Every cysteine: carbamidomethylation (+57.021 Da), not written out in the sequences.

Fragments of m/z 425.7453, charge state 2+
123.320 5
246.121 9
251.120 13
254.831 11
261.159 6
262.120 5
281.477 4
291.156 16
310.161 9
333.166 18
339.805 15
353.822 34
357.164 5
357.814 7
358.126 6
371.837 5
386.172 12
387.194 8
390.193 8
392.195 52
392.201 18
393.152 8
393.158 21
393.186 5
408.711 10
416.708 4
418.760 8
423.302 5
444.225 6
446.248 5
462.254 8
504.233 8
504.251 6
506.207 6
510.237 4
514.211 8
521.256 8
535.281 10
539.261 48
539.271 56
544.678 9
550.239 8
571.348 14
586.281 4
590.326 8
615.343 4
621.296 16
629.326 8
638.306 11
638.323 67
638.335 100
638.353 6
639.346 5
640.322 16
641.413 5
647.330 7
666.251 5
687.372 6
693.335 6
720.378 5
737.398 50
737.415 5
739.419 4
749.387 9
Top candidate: IVVFMNK (very strong, 99%)
Monoisotopic mass: 849.4782 Da | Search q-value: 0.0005 | Protein: Elongation factor Tu (tuf, A0A3M7TJ53) | Stretches of unproven order: N6-K7
Fragment ions: 638.34 is y5; 392.20 is y3; 737.40 is y6; 539.26 is y4; 393.16 is int FMN; 621.30 is y5-NH3; 590.33 is b5; 261.16 is y2; 720.38 is y6-NH3

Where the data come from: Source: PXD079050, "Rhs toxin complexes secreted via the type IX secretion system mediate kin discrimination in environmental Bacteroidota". organism=Chryseobacterium nematophagum. Experimental condition: material: culture supernatant (secreted proteins); genotype: wild type; time: overnight culture; extract: TCA precipitation. The peptides result from digestion with trypsin. Instrument of acquisition: timsTOF HT.